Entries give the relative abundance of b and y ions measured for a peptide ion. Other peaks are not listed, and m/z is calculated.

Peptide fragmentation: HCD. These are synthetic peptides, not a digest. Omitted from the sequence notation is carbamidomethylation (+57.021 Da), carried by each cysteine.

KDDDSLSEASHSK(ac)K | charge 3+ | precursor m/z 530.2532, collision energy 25
147.113,9 = y1
244.129,4 = b2
271.158,8 = y4^2
314.674,11 = y5^2
317.218,4 = y2
350.193,18 = y6^2
359.156,4 = b3
381.169,4 = b7^2
404.250,17 = y3
414.714,6 = y7^2
458.230,15 = y8^2
474.183,7 = b4
481.209,4 = b9^2
514.772,1 = y9^2
541.309,18 = y4
558.288,15 = y10^2
561.215,9 = b5
593.255,7 = b11^2
615.802,12 = y11^2
628.341,25 = y5
636.771,3 = b12^2
673.315,24 = y12^2
674.299,16 = b6
699.378,17 = y6
721.823,20 = b13^2
730.829,100 = y13^2
761.331,5 = b7
828.421,8 = y7
890.374,12 = b8
915.453,11 = y8
961.411,5 = b9
1048.443,4 = b10

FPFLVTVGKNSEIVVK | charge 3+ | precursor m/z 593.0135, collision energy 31
147.113,30 = y1
173.128,4 = y3^2
245.128,58 = b2
246.181,32 = y2
345.250,10 = y3
392.197,10 = b3
458.334,10 = y4
458.777,4 = y8^2
487.287,17 = y9^2
505.281,7 = b4
536.822,17 = y10^2
587.346,51 = y11^2
604.349,7 = b5
636.880,56 = y12^2
660.353,3 = b12^2
674.408,14 = y6
693.422,77 = y13^2
705.397,7 = b6
766.956,100 = y14^2
788.451,42 = y7
815.482,49 = y15^2
861.487,3 = b8
916.546,4 = y8
973.568,44 = y9
1072.636,13 = y10
1173.684,24 = y11
1272.752,10 = y12

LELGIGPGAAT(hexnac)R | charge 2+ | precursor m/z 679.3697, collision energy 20
175.119,2 = y1
243.134,25 = b2
356.218,16 = b3
413.239,26 = b4
473.254,1 = y8^2
479.246,3 = y2
501.764,2 = y9^2
526.324,53 = b5
550.283,5 = y3
558.306,45 = y10^2
583.345,25 = b6
621.320,2 = y4
775.394,46 = y6
808.456,2 = b9
832.416,100 = y7
879.493,2 = b10
945.500,10 = y8
1002.521,22 = y9
1115.605,8 = y10

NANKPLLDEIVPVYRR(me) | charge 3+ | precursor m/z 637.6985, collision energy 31
186.087,9 = b2
189.135,5 = y1
300.130,3 = b3
352.714,6 = y5^2
402.248,1 = y6^2
458.790,2 = y7^2
523.311,12 = y8^2
580.825,3 = y9^2
638.362,9 = b6
693.909,5 = y11^2
704.420,9 = y5
742.435,100 = y12^2
806.483,11 = y13^2
863.504,13 = y14^2
866.473,1 = b8
995.516,2 = b9

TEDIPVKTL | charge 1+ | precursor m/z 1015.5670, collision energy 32
231.098,16 = b2
346.124,100 = b3
361.245,55 = y3
459.209,15 = b4
556.261,11 = b5
557.366,88 = y5
670.450,17 = y6
884.472,17 = b8

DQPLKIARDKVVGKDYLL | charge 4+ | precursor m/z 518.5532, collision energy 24
132.102,20 = y1
244.093,26 = b2
245.186,2 = y2
404.234,1 = y7^2
422.251,1 = b11^3
455.273,1 = b12^3
474.281,2 = b13^3
539.994,1 = y14^3
577.689,1 = y15^3
583.338,3 = b10^2
609.676,6 = b16^3
610.040,100 = y16^3
632.872,1 = b11^2
647.370,33 = b17^3
653.380,2 = y11^2
688.898,1 = y12^2
745.440,1 = y13^2
807.461,2 = y7
809.488,2 = y14^2

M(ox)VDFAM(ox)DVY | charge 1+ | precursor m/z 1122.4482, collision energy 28
247.111,25 = b2
281.150,2 = y2
362.138,100 = b3
509.206,44 = b4
543.212,12 = y4
580.244,73 = b5
614.249,8 = y5
727.279,27 = b6
761.317,5 = y6
842.306,71 = b7
941.374,34 = b8

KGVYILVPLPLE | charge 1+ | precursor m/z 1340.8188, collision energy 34
261.145,1 = y2
285.192,11 = b3
358.197,36 = y3
448.255,12 = b4
471.281,3 = y4
561.340,37 = b5
568.334,14 = y5
667.403,5 = y6
674.424,49 = b6
773.492,100 = b7
870.545,7 = b8
983.629,18 = b9
1193.766,2 = b11

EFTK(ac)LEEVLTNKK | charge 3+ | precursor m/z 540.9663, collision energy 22
245.653,1 = y4^2
277.118,5 = b2
351.729,2 = y6^2
416.250,7 = y7^2
480.772,26 = y8^2
490.298,7 = y4
537.314,88 = y9^2
603.382,11 = y5
622.366,46 = y10^2
672.890,100 = y11^2
702.451,5 = y6
746.424,5 = y12^2
831.493,1 = y7
919.441,1 = b7

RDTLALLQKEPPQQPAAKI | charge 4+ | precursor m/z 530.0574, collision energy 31
132.102,2 = y1
250.166,32 = y5^2
260.197,15 = y2
279.156,3 = b5^2
331.234,13 = y3
335.698,3 = b6^2
373.183,6 = b3
402.271,11 = y4
475.277,3 = y9^2
486.267,17 = b4
499.324,100 = y5
520.317,2 = b9^2
540.302,5 = b14^3
557.304,71 = b5
584.838,44 = b10^2
596.332,2 = b16^3
603.846,3 = y11^2
627.382,2 = y6
633.364,33 = b11^2
667.875,5 = y12^2
670.388,92 = b6
681.891,6 = b12^2
724.417,3 = y13^2
745.920,43 = b13^2
783.472,20 = b7
809.949,10 = b14^2
911.531,18 = b8
949.547,12 = y9
1039.626,3 = b9
1168.668,3 = b10

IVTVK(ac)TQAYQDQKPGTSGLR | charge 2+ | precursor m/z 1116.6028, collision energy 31
175.119,6 = y1
213.160,8 = b2
314.207,22 = b3
687.378,100 = y7
815.473,9 = y8
910.469,12 = y16^2
943.532,41 = y9
960.003,21 = y17^2
1010.527,24 = y18^2
1058.559,9 = y10
1186.617,21 = y11
1349.681,32 = y12
1420.718,27 = y13
1548.776,9 = y14
1649.824,28 = y15

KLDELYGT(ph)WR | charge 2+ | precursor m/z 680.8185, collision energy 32
175.119,31 = y1
242.186,28 = b2
357.213,36 = b3
361.198,100 = y2
486.256,17 = b4
599.234,9 = y4
599.340,28 = b5
762.297,14 = y5
819.425,7 = b7
875.381,12 = y6
1004.424,19 = y7
1119.451,29 = y8
1232.535,14 = y9